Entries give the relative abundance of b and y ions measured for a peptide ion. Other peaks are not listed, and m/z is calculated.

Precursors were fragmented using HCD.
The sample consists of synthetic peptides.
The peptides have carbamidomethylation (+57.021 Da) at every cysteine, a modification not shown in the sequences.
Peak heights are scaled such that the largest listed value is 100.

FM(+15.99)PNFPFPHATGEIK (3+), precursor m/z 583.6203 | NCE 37
(147.113 | 24) [y1]
(260.197 | 31) [y2]
(295.111 | 19) [b2]
(378.206 | 15) [y7^2+]
(426.732 | 29) [y8^2+]
(446.261 | 10) [y4]
(500.267 | 2) [y9^2+]
(506.207 | 2) [b4]
(547.309 | 21) [y5]
(548.793 | 13) [y10^2+]
(618.346 | 38) [y6]
(622.327 | 10) [y11^2+]
(653.275 | 5) [b5]
(679.349 | 2) [y12^2+]
(727.875 | 6) [y13^2+]
(755.405 | 24) [y7]
(852.457 | 100) [y8]
(999.526 | 18) [y9]
(1096.579 | 67) [y10]
(1243.647 | 16) [y11]
(1357.690 | 3) [y12]

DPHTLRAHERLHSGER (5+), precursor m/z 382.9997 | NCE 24
(175.119 | 21) [y1]
(213.087 | 14) [b2]
(224.611 | 55) [y4^2+]
(285.491 | 7) [y7^3+]
(304.162 | 31) [y2]
(350.146 | 3) [b3]
(361.183 | 100) [y3]
(397.871 | 7) [y10^3+]
(427.733 | 3) [y7^2+]
(448.215 | 59) [y4]
(449.904 | 7) [y11^3+]
(487.599 | 21) [y12^3+]
(488.592 | 14) [b12^3+]
(492.254 | 14) [y8^2+]
(521.282 | 86) [y13^3+]
(566.968 | 24) [y14^3+]

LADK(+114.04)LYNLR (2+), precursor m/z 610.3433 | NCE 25
(175.119 | 22) [y1]
(185.128 | 20) [b2]
(288.203 | 17) [y2]
(300.155 | 11) [b3]
(402.246 | 34) [y3]
(460.769 | 24) [y6^2+]
(518.283 | 100) [y7^2+]
(542.293 | 27) [b4]
(553.801 | 75) [y8^2+]
(565.309 | 92) [y4]
(655.377 | 37) [b5]
(678.393 | 74) [y5]
(818.441 | 18) [b6]
(920.531 | 24) [y6]
(932.484 | 28) [b7]
(1035.558 | 55) [y7]
(1045.568 | 11) [b8]
(1106.595 | 17) [y8]

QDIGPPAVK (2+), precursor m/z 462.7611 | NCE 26
(147.113 | 15) [y1]
(244.093 | 20) [b2]
(246.181 | 6) [y2]
(256.166 | 4) [y5^2+]
(284.676 | 3) [y6^2+]
(317.218 | 3) [y3]
(341.218 | 7) [y7^2+]
(357.177 | 7) [b3]
(414.198 | 1) [b4]
(414.271 | 13) [y4]
(511.324 | 48) [y5]
(568.345 | 100) [y6]
(679.341 | 2) [b7]
(681.429 | 29) [y7]
(778.409 | 1) [b8]
(796.456 | 10) [y8]

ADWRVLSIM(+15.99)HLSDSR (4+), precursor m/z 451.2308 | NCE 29
(175.119 | 9) [y1]
(187.071 | 23) [b2]
(262.151 | 100) [y2]
(265.130 | 7) [b4^2+]
(314.664 | 4) [b5^2+]
(357.680 | 15) [y6^2+]
(371.206 | 2) [b6^2+]
(377.178 | 4) [y3]
(392.201 | 1) [y10^3+]
(431.198 | 19) [y7^2+]
(464.210 | 40) [y4]
(477.258 | 7) [y12^3+]
(487.740 | 7) [y8^2+]
(529.252 | 13) [b4]
(531.256 | 39) [y9^2+]
(539.284 | 78) [y13^3+]
(577.294 | 29) [y5]
(577.626 | 49) [y14^3+]
(587.798 | 8) [y10^2+]
(628.320 | 15) [b5]
(637.332 | 2) [y11^2+]
(714.353 | 21) [y6]
(741.404 | 2) [b6]
(861.388 | 4) [y7]

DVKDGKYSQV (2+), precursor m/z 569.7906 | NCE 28
(118.086 | 2) [y1]
(215.103 | 14) [b2]
(246.145 | 6) [y2]
(333.177 | 4) [y3]
(343.198 | 4) [b3]
(447.222 | 2) [b8^2+]
(458.225 | 11) [b4]
(462.743 | 100) [y8^2+]
(496.240 | 4) [y4]
(511.251 | 14) [b9^2+]
(512.277 | 58) [y9^2+]
(515.246 | 2) [b5]
(624.335 | 2) [y5]
(643.341 | 6) [b6]
(681.357 | 16) [y6]
(796.384 | 50) [y7]
(806.404 | 7) [b7]
(893.436 | 5) [b8]
(924.479 | 28) [y8]
(1021.495 | 2) [b9]

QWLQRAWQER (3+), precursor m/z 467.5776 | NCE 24
(175.119 | 5) [y1]
(304.162 | 4) [y2]
(315.145 | 2) [b2]
(423.222 | 43) [y6^2+]
(428.229 | 2) [b3]
(432.220 | 17) [y3]
(487.252 | 91) [y7^2+]
(543.794 | 100) [y8^2+]
(613.807 | 1) [b9^2+]
(618.299 | 9) [y4]
(636.833 | 15) [y9^2+]
(689.337 | 5) [y5]

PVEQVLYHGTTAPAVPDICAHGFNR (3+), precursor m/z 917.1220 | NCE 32
(175.119 | 4) [y1]
(197.128 | 13) [b2]
(289.162 | 2) [y2]
(315.659 | 3) [y5^2+]
(326.171 | 13) [b3]
(431.193 | 4) [y7^2+]
(436.230 | 3) [y3]
(454.230 | 12) [b4]
(483.756 | 2) [b8^2+]
(487.735 | 12) [y8^2+]
(493.252 | 14) [y4]
(512.267 | 2) [b9^2+]
(545.248 | 4) [y9^2+]
(553.298 | 10) [b5]
(562.790 | 6) [b10^2+]
(593.775 | 67) [y10^2+]
(613.314 | 8) [b11^2+]
(630.311 | 13) [y5]
(643.309 | 6) [y11^2+]
(648.833 | 8) [b12^2+]
(697.359 | 6) [b13^2+]
(701.348 | 12) [y6]
(727.354 | 7) [y13^2+]
(732.878 | 13) [b14^2+]
(782.412 | 3) [b15^2+]
(829.445 | 5) [b7]
(861.378 | 19) [y7]
(892.431 | 1) [y17^2+]
(960.960 | 5) [y18^2+]
(966.504 | 7) [b8]
(974.463 | 16) [y8]
(1023.526 | 2) [b9]
(1042.492 | 3) [y19^2+]
(1089.489 | 8) [y9]
(1099.034 | 2) [y20^2+]
(1124.573 | 4) [b10]
(1148.568 | 1) [y21^2+]
(1186.542 | 100) [y10]
(1212.598 | 1) [y22^2+]
(1225.621 | 6) [b11]
(1277.119 | 3) [y23^2+]
(1285.611 | 5) [y11]
(1296.658 | 15) [b12]
(1356.648 | 3) [y12]
(1453.700 | 16) [y13]
(1464.748 | 8) [b14]
(1524.738 | 2) [y14]
(1563.817 | 11) [b15]
(1783.854 | 1) [y17]

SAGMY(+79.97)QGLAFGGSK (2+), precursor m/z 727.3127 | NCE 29
(147.113 | 12) [y1]
(159.076 | 9) [b2]
(216.098 | 50) [b3]
(348.188 | 47) [y4]
(495.256 | 45) [y5]
(566.293 | 61) [y6]
(590.168 | 8) [b5]
(619.767 | 27) [y11^2+]
(648.278 | 60) [y12^2+]
(679.377 | 9) [y7]
(683.797 | 7) [y13^2+]
(736.399 | 93) [y8]
(864.457 | 52) [y9]
(959.369 | 7) [b9]
(1107.487 | 100) [y10]
(1238.528 | 9) [y11]
(1295.549 | 13) [y12]

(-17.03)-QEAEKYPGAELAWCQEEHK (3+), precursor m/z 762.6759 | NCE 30
(147.113 | 15) [y1]
(241.082 | 5) [b2]
(284.172 | 34) [y2]
(312.119 | 15) [b3]
(413.214 | 13) [y3]
(415.190 | 2) [b7^2+]
(415.677 | 13) [y6^2+]
(441.162 | 12) [b4]
(443.701 | 4) [b8^2+]
(479.219 | 9) [b9^2+]
(508.716 | 39) [y7^2+]
(542.257 | 17) [y4]
(543.741 | 15) [b10^2+]
(544.235 | 32) [y8^2+]
(569.257 | 10) [b5]
(600.777 | 15) [y9^2+]
(635.801 | 2) [b12^2+]
(665.298 | 4) [y10^2+]
(670.315 | 22) [y5]
(728.841 | 2) [b13^2+]
(729.328 | 5) [y12^2+]
(732.320 | 59) [b6]
(777.854 | 35) [y13^2+]
(829.373 | 3) [b7]
(830.346 | 83) [y6]
(859.386 | 15) [y14^2+]
(886.394 | 20) [b8]
(923.433 | 6) [y15^2+]
(957.431 | 27) [b9]
(1016.425 | 84) [y7]
(1070.458 | 6) [b18^2+]
(1086.474 | 86) [b10]
(1087.463 | 100) [y8]
(1199.558 | 12) [b11]
(1200.547 | 20) [y9]
(1270.595 | 18) [b12]
(1329.589 | 4) [y10]
(1456.674 | 2) [b13]
(1457.648 | 3) [y12]
(1554.701 | 2) [y13]

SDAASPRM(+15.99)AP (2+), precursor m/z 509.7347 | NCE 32
(203.066 | 80) [b2]
(274.103 | 74) [b3]
(294.152 | 32) [y5^2+]
(337.668 | 15) [y6^2+]
(345.140 | 12) [b4]
(432.173 | 6) [b5]
(490.244 | 6) [y4]
(587.297 | 100) [y5]
(674.329 | 81) [y6]
(745.366 | 53) [y7]
(816.403 | 30) [y8]